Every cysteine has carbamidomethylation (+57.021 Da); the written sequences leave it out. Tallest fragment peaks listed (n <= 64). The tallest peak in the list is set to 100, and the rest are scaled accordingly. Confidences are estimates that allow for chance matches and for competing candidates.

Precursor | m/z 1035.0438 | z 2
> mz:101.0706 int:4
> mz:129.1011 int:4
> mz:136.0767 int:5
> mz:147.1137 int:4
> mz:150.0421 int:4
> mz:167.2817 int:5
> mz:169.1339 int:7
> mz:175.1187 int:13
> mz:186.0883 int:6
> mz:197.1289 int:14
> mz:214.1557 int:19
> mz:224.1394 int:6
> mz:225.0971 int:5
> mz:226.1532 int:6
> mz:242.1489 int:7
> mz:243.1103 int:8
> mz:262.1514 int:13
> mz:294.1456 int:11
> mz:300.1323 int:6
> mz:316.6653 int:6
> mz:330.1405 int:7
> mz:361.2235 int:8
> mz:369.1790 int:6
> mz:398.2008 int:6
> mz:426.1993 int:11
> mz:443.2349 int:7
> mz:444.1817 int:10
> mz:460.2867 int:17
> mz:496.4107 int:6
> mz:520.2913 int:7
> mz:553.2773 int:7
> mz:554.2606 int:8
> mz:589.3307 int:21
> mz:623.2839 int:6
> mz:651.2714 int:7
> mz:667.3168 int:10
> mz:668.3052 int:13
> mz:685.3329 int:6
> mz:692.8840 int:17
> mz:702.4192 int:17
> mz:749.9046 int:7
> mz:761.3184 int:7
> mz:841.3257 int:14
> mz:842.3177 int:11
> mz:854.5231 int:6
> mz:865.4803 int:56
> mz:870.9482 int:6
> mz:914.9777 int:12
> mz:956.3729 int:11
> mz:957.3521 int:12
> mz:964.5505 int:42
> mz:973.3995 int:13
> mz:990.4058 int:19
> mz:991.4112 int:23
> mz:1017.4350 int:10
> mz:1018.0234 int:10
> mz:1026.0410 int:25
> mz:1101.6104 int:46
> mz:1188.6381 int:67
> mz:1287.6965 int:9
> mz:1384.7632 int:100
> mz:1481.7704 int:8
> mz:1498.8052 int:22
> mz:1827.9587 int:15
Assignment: QLSGGQNPVSHVYLEVVSR - very high
Modified residues: none
Molecular formula: C90H145N27O29
Matched intensity: 75%
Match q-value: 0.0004
Source protein: Complement C5 (C5, A0A6J2EZS2)
Residues: 91-109
Order taken from the database: Q1-L2, G4-Q6
Peaks accounted for:
  175.1187 y1
  262.1514 y2
  361.2235 y3
  460.2867 y4
  589.3307 y5
  702.4192 y6
  865.4803 y7
  964.5505 y8
  1101.6104 y9
  1188.6381 y10
  1287.6965 y11
  1384.7632 y12
  692.8840 y12^2
  1498.8052 y13
  749.9046 y13^2
  870.9482 y16^2
  1827.9587 y17
  242.1489 b2
  685.3329 b7
  553.2773 b11^2
  1481.7704 y13-NH3
  224.1394 b2-H2O
  369.1790 b4-NH3
  426.1993 b5-NH3
  554.2606 b6-NH3
  667.3168 b7-H2O
  668.3052 b7-NH3
  101.0706 a1
  214.1557 a2
  1026.0410 prec-H2O^2
  169.1339 internal-PV-CO
  186.0883 internal-GQ
  197.1289 internal-PV
  225.0971 internal-SH
  243.1103 internal-QN
  300.1323 internal-GQN
  330.1405 internal-SGGQ
  520.2913 internal-PVSHV
  136.0767 Y immonium

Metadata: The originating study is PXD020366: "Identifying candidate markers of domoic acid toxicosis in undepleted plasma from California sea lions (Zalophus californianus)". The sample derives from Zalophus californianus. Re-analysis of undepleted plasma from California sea lions with or without chronic domoic acid toxicosis, to find candidate protein markers of the disease. 31 plasma samples (14 with toxicosis, 17 without) were analysed in randomized order by label-free shotgun proteomics, with a pooled sample as technical replicate. Peptides were generated by digestion with trypsin. Analysis was carried out on Orbitrap Fusion Lumos.